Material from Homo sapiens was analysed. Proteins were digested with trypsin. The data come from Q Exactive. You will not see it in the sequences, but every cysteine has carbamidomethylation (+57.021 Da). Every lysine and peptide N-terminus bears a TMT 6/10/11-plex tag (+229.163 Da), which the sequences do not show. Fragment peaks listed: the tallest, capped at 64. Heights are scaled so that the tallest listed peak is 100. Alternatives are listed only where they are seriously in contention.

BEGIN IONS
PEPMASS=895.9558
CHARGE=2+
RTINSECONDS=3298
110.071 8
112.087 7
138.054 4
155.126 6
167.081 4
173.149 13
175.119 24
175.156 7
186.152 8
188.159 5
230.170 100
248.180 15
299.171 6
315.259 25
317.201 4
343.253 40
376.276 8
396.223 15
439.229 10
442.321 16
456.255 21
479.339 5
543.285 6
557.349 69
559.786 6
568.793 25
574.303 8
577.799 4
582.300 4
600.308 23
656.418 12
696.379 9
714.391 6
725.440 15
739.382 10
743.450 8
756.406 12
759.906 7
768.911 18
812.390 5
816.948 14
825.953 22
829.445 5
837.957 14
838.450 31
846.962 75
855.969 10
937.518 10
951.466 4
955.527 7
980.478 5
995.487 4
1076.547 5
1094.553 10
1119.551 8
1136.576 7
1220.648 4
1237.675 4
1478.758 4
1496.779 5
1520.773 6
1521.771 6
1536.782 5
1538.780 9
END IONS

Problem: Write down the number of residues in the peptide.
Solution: Residue count: 14.

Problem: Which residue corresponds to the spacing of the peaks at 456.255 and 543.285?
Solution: The match is serine (S): gap 87.030, residue mass 87.032.

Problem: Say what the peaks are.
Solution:
- 175.119: y1
- 456.255: y4
- 543.285: y5
- 600.308: y6
- 756.406: y7
- 343.253: b1
- 442.321: b2
- 557.349: b3
- 656.418: b4
- 439.229: y4-NH3
- 582.300: y6-H2O
- 739.382: y7-NH3
- 951.466: y9-NH3
- 1136.576: y11-H3PO4
- 568.793: y11-H3PO4²⁺
- 725.440: b5-H3PO4
- 937.518: b7-H3PO4
- 1237.675: b10-H3PO4
- 759.906: b13-H3PO4²⁺
- 315.259: a1
- 846.962: prec-H3PO4²⁺
- 112.087: imm. R-NH3
- 230.170: whole tag

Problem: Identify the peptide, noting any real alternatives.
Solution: LVDVS[Phospho]PDRGSPPSR
Confidence: 99%

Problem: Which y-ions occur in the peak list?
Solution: y1, y4, y5, y6 and y7.